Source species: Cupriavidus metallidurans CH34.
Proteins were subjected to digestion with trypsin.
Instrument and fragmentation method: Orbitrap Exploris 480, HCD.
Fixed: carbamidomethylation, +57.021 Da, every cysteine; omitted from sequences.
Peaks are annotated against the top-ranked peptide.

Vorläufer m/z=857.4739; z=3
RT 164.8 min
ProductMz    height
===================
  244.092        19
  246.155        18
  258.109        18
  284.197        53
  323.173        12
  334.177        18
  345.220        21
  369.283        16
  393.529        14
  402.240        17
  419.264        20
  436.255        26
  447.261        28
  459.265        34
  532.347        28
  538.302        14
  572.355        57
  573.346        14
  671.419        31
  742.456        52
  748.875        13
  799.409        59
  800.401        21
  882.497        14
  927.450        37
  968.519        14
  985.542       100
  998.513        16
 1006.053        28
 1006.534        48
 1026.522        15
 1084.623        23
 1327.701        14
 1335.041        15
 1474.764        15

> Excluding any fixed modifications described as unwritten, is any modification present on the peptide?
Negative.

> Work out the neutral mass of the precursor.
Result 2569.400 Da; calc: (m/z − 1.00728) × 3.

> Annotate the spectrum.
985.54 = y9, 572.36 = y5, 284.20 = b3, 742.46 = y7, 459.27 = y4, 671.42 = y6, 447.26 = int GLLY, 1006.05 = y19++, 436.26 = int PPGAL, 1084.62 = y10, 345.22 = y3, 244.09 = int DQ, 246.16 = y2, 1474.76 = y13, 1327.70 = y12, 968.52 = y9-NH3, 882.50 = b9, 323.17 = int PPGA

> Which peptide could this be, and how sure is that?
LGLLYPPGALTFDQVQDAVLNVAR (confident, 99%)

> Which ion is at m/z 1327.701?
m/z 1327.701 corresponds to y12, i.e. the last 12 residues (DQVQDAVLNVAR), charge 1+.